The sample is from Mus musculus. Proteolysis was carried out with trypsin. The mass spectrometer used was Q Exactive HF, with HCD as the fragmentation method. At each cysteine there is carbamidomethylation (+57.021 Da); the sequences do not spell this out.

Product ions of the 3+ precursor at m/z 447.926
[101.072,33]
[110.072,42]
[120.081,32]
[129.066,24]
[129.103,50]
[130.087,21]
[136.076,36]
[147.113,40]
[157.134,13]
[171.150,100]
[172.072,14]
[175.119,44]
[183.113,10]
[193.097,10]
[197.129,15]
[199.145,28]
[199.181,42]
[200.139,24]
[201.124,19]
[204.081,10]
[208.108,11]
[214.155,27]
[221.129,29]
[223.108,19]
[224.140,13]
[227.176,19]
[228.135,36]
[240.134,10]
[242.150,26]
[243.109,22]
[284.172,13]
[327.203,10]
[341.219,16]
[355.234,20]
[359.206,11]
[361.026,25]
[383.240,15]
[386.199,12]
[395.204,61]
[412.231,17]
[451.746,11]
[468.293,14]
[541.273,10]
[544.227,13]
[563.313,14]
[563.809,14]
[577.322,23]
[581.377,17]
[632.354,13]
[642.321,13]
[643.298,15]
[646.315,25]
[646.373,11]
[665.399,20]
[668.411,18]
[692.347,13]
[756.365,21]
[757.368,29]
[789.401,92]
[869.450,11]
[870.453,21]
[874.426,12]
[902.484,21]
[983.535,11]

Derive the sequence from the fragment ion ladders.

Neutral precursor mass: 1340.756 Da, from m/z 447.926 at charge 3+.

Starting from water plus a proton (19.018), the y series reads from the C-terminus:
y1 147.113: +128.095 = K
y3 383.240: +236.127 = a gap that may be H + V (this step gives no order)
y5 577.322: +194.082 = a gap that may be G + H (this step gives no order)
y6 692.347: +115.025 = D
y7 789.401: +97.054 = P
y8 902.484: +113.083 = L/I
Last y ion to MH+: 439.28 = a gap, left open

Reading from the N-terminal end, the b series starts at a proton (1.007):
b2 199.145: +198.138 = maybe V + V
b3 327.203: +128.058 = Q

Across the two ladders, b 327.203 to the complement of y 902.484: 113.08 = L/I

Putting the steps together: [198.138 Da]QLLPD[194.082 Da][236.127 Da]K. This is not a full sequence. Leu and Ile weigh the same, so both are written L.

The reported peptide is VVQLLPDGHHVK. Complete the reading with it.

VV accounts for the 198.138 gap (calc. 198.137).
GH accounts for the 194.082 gap (calc. 194.080).
HV accounts for the 236.127 gap (calc. 236.127).
Whole peptide: calculated 1340.756 Da, measured 1340.756.

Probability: 99%
Peak identities:
y1	147.11
y3	383.24
y5	577.32
y6	692.35
y7	789.40
y7^2	395.20
y8	902.48
y8^2	451.75
b2	199.15
b3	327.20
y1-H2O	129.10
y1-NH3	130.09
y7-H2O^2	386.20
y10-H2O^2	563.31
y10-NH3^2	563.81
a2	171.15
internal-VQL	341.22
internal-QLL	355.23
internal-PDGHH	544.23
internal-PDGHHV	643.30
imm. Q	101.07
imm. H	110.07
Further peaks fit a co-eluting peptide: AGNILLNTEGHAK, charge 3, m/z 446.58; its peaks: b2 129.07, b3 243.11, y4 412.23, y5 541.27, y6 642.32, y7 756.37, y8 869.45